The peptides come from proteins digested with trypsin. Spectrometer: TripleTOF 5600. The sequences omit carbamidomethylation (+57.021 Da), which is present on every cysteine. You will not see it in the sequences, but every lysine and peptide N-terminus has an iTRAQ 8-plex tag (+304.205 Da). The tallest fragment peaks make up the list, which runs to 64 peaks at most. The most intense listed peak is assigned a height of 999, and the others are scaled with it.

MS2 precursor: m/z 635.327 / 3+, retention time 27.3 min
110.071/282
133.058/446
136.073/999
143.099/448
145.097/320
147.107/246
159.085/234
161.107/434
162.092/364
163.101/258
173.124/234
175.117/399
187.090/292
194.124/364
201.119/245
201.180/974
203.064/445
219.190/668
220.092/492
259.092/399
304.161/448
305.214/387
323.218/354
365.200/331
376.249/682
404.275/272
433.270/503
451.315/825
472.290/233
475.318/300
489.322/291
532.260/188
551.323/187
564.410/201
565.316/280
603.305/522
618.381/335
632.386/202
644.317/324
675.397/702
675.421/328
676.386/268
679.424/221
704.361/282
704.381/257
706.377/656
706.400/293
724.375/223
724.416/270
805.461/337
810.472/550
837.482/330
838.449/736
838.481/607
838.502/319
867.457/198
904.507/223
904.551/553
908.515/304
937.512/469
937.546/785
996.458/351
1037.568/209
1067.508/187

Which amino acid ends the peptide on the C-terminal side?
Arginine [R].

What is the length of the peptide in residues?
The peptide is 14 residues long.

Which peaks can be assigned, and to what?
136.07 is Y immonium, 706.38 is b4-H2O, 603.31 is y5, 433.27 is b1, 304.16 is y2, 175.12 is y1, 305.21 is intact tag, 996.46 is y8, 837.48 is b5, 908.52 is b6, 704.36 is y6, 1037.57 is b7, 1067.51 is y9

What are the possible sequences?
- QFGSLAEYTAVEER, almost certain

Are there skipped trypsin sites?
No site was missed.

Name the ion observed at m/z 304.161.
The annotation at m/z 304.161 is y2, which stands for the last 2 residues (ER), charge 1+.

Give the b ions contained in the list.
b1, b5, b6 and b7.